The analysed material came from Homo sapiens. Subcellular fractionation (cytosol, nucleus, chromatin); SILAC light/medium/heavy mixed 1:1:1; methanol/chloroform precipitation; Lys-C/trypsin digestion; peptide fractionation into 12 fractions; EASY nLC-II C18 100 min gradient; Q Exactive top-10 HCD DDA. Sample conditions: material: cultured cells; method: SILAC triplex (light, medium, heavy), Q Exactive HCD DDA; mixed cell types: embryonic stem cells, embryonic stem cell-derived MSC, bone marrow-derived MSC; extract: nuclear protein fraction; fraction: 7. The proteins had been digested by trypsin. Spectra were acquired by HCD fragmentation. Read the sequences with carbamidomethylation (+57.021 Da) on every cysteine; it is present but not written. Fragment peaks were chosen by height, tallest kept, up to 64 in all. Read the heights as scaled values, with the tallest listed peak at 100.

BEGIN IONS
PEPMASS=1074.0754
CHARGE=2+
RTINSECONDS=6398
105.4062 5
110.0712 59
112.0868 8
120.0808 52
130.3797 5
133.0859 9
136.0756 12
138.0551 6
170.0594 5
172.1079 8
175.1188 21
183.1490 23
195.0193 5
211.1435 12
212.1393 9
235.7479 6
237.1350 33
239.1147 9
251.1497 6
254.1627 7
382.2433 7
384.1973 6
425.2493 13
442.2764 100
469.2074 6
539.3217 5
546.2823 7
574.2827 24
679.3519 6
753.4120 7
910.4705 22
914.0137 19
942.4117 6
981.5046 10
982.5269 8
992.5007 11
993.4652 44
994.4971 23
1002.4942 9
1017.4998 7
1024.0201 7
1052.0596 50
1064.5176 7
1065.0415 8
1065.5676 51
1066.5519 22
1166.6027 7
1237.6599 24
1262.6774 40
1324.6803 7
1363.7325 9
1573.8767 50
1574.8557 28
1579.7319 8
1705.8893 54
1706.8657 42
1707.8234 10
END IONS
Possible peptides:
1) [+42.0106]-MFPRPLTPLAAPNGAEPLGR | 0.99
Modifications: acetylation on the N-terminus; Theoretical neutral mass: 2146.1357 Da; Intensity explained: 53%; Protein: Carbohydrate sulfotransferase 14 (CHST14, Q8NCH0); Residues the ladder does not order: M1-F2, P3-R4, P5-L6, L9-A10, P12-G14, A15-E16, P17-G19
Ions assigned:
112.0868  immonium R-NH3
120.0808  immonium F
175.1188  y1
183.1490  int PL-CO
211.1435  int PL
254.1627  int PR
425.2493  y4-NH3
442.2764  y4
469.2074  int PNGAE
546.2823  a4
574.2827  b4
753.4120  b14^2+
910.4705  y9
914.0137  y18^2+
981.5046  y10
982.5269  b8
1065.5676  precursor-NH3^2+
1237.6599  b11
1262.6774  y13
1363.7325  y14
1573.8767  y16
1705.8893  b16